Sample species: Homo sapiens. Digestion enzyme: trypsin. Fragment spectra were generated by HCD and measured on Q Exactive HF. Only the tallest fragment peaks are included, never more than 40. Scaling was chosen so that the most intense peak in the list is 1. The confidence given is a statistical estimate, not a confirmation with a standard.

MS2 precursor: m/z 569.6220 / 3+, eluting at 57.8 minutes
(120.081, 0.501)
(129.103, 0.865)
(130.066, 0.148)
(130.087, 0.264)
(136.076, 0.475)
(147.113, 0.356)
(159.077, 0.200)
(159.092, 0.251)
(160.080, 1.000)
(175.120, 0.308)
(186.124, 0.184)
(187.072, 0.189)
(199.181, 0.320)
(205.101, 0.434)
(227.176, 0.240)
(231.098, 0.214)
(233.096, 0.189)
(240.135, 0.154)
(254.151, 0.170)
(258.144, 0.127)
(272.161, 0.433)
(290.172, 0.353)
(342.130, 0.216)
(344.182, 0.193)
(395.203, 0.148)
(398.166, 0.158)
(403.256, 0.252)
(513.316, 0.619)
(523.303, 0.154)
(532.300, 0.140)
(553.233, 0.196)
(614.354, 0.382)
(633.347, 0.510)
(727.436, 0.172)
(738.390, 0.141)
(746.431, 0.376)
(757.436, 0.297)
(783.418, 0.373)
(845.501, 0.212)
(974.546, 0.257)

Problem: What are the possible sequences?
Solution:
1. MTGEEGKEVITEIE[Methyl]K - 90%

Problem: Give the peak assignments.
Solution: y_1-H2O = 129.10 | y_5 = 633.35 | a_2 = 205.10 | y_2-H2O = 272.16 | y_6 = 746.43 | y_1 = 147.11 | y_2 = 290.17 | y_1-NH3 = 130.09 | y_8 = 974.55 | y_3 = 403.26 | y_7 = 845.50 | internal ITE = 344.18 | b_2 = 233.10 | y_4 = 532.30

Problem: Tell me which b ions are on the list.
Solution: b2.

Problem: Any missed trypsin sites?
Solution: The peptide has 1, after K7.